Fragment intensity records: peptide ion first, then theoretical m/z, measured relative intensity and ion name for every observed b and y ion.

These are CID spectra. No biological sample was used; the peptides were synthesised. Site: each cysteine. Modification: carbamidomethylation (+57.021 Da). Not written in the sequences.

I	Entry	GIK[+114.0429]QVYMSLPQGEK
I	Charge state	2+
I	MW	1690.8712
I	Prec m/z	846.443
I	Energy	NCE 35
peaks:
333.177 (6) = y3
413.251 (23) = b3
461.235 (3) = y4
467.744 (2) = b7++
526.758 (2) = y9++
541.309 (7) = b4
558.288 (100) = y5
567.802 (1) = b9++
576.292 (2) = y10++
616.329 (2) = b10++
640.378 (28) = b5
671.372 (33) = y6
680.358 (2) = b11++
708.869 (3) = b12++
758.404 (52) = y7
761.390 (87) = y12++
773.390 (8) = b13++
803.441 (29) = b6
817.932 (19) = y13++
889.445 (46) = y8
934.482 (28) = b7
1021.514 (18) = b8
1052.508 (96) = y9
1134.598 (63) = b9
1151.577 (39) = y10
1231.650 (2) = b10
1279.635 (46) = y11
1359.709 (7) = b11
1416.730 (3) = b12
1545.773 (5) = b13
//

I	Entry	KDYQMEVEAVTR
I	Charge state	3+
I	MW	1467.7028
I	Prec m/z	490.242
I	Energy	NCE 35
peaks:
175.119 (23) = y1
223.640 (6) = y4++
244.129 (11) = b2
268.129 (4) = b4++
276.167 (36) = y2
288.161 (30) = y5++
333.649 (4) = b5++
337.695 (40) = y6++
375.235 (81) = y3
398.171 (49) = b6++
402.217 (15) = y7++
407.193 (13) = b3
446.272 (100) = y4
447.705 (74) = b7++
467.737 (26) = y8++
512.226 (62) = b8++
531.766 (4) = y9++
535.251 (21) = b4
547.745 (51) = b9++
575.315 (89) = y5
597.279 (43) = b10++
613.298 (11) = y10++
647.803 (21) = b11++
666.292 (21) = b5
670.811 (36) = y11++
674.383 (36) = y6
795.334 (47) = b6
803.426 (6) = y7
894.403 (21) = b7
1023.445 (4) = b8
//

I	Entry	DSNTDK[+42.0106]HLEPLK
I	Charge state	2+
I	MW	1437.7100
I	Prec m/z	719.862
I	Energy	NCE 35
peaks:
260.197 (3) = y2
357.250 (61) = y3
418.157 (4) = b4
453.774 (4) = y7++
486.292 (17) = y4
511.287 (1) = y8++
533.184 (5) = b5
541.741 (1) = b9++
561.811 (10) = y9++
590.267 (2) = b10++
599.376 (17) = y5
618.833 (21) = y10++
646.810 (3) = b11++
662.349 (54) = y11++
703.289 (5) = b6
736.435 (23) = y6
840.348 (14) = b7
906.541 (31) = y7
953.432 (34) = b8
1021.568 (21) = y8
1082.475 (100) = b9
1122.615 (12) = y9
1179.528 (2) = b10
1236.658 (2) = y10
1292.612 (20) = b11
//

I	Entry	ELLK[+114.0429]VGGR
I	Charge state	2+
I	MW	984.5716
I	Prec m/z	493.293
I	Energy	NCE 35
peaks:
175.119 (5) = y1
232.140 (6) = y2
243.134 (16) = b2
289.162 (57) = y3
315.688 (12) = y5++
356.218 (24) = b3
372.230 (37) = y6++
388.230 (64) = y4
428.772 (4) = y7++
598.356 (11) = b4
630.368 (100) = y5
697.424 (11) = b5
743.452 (13) = y6
754.446 (3) = b6
811.467 (4) = b7
//

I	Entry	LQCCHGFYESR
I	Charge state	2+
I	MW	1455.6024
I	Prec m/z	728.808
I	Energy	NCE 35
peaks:
242.150 (9) = b2
262.151 (33) = y2
391.194 (9) = y3
402.181 (10) = b3
448.206 (8) = y7++
528.222 (3) = y8++
554.257 (28) = y4
562.211 (4) = b4
608.237 (100) = y9++
672.266 (15) = y10++
699.270 (28) = b5
701.325 (21) = y5
756.292 (10) = b6
758.347 (74) = y6
895.406 (46) = y7
903.360 (21) = b7
1055.436 (32) = y8
1066.423 (12) = b8
1195.466 (41) = b9
1215.467 (52) = y9
1282.498 (5) = b10
//

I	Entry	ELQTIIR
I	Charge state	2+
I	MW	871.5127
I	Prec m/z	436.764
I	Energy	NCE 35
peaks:
175.119 (10) = y1
243.134 (5) = b2
288.203 (100) = y2
315.700 (11) = y5++
371.193 (3) = b3
401.287 (18) = y3
502.335 (35) = y4
585.324 (2) = b5
630.393 (13) = y5
698.408 (2) = b6
//

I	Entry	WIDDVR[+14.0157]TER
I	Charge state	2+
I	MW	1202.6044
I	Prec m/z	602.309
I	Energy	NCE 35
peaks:
175.119 (5) = y1
288.167 (2) = y4++
300.171 (4) = b2
304.162 (3) = y2
337.701 (100) = y5++
395.214 (46) = y6++
400.208 (1) = b6++
405.209 (9) = y3
415.198 (2) = b3
450.732 (1) = b7++
452.728 (8) = y7++
509.270 (8) = y8++
515.254 (3) = b8++
530.225 (10) = b4
575.326 (7) = y4
629.293 (1) = b5
674.394 (13) = y5
789.421 (3) = y6
799.410 (3) = b6
900.457 (4) = b7
904.448 (5) = y7
1029.500 (21) = b8
//

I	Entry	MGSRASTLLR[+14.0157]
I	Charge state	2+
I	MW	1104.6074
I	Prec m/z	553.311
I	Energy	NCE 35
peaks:
189.135 (38) = y1
276.101 (4) = b3
302.219 (5) = y2
402.705 (2) = b8++
415.303 (13) = y3
415.764 (6) = y7++
432.202 (15) = b4
459.247 (51) = b9++
487.791 (4) = y9++
503.239 (5) = b5
516.350 (16) = y4
590.271 (2) = b6
603.382 (26) = y5
674.420 (51) = y6
691.319 (5) = b7
804.403 (38) = b8
917.553 (100) = y8
//

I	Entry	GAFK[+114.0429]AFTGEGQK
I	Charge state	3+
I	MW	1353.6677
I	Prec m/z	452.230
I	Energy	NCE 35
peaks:
129.066 (2) = b2
147.113 (1) = y1
231.121 (7) = y4++
259.632 (4) = y5++
276.134 (10) = b3
295.158 (5) = b5++
310.156 (27) = y6++
332.193 (9) = y3
368.692 (20) = b6++
383.690 (28) = y7++
419.216 (42) = b7++
461.235 (11) = y4
512.248 (4) = b9++
518.257 (55) = y5
540.759 (22) = b10++
589.309 (16) = b5
604.788 (95) = b11++
613.812 (100) = y10++
619.305 (37) = y6
736.378 (9) = b6
766.373 (4) = y7
837.410 (2) = y8
//

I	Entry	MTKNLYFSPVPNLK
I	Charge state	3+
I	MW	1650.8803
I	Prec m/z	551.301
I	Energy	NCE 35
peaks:
233.095 (3) = b2
334.211 (53) = y6++
361.190 (1) = b3
376.194 (10) = b6++
377.727 (45) = y7++
449.728 (13) = b7++
451.261 (18) = y8++
471.293 (36) = y4
475.233 (5) = b4
493.244 (64) = b8++
532.792 (11) = y9++
541.771 (12) = b9++
570.361 (7) = y5
588.317 (5) = b5
589.334 (2) = y10++
591.305 (8) = b10++
639.831 (1) = b11++
667.414 (100) = y6
696.853 (3) = b12++
710.403 (9) = y12++
751.381 (27) = b6
753.395 (6) = b13++
754.446 (34) = y7
760.927 (7) = y13++
898.449 (17) = b7
901.514 (13) = y8
985.481 (15) = b8
//

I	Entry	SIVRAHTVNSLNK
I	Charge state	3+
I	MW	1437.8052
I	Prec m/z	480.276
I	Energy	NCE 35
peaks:
201.123 (14) = b2
261.156 (5) = y2
288.161 (9) = y5++
332.698 (18) = b6++
374.240 (23) = y3
383.222 (36) = b7++
388.219 (14) = y7++
432.756 (14) = b8++
456.293 (14) = b4
461.272 (45) = y4
489.778 (9) = b9++
527.330 (5) = b5
533.294 (9) = b10++
570.318 (14) = y10++
575.315 (50) = y5
589.836 (9) = b11++
619.852 (100) = y11++
646.857 (23) = b12++
664.389 (18) = b6
674.383 (23) = y6
676.394 (5) = y12++
775.431 (18) = y7
//

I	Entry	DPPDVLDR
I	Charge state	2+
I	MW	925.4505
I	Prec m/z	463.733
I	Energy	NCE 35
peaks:
175.119 (5) = y1
213.087 (24) = b2
290.146 (5) = y2
310.140 (5) = b3
357.693 (67) = y6++
403.230 (8) = y3
406.219 (30) = y7++
425.167 (6) = b4
502.298 (7) = y4
524.235 (6) = b5
617.325 (11) = y5
637.319 (4) = b6
714.378 (100) = y6
752.346 (3) = b7
//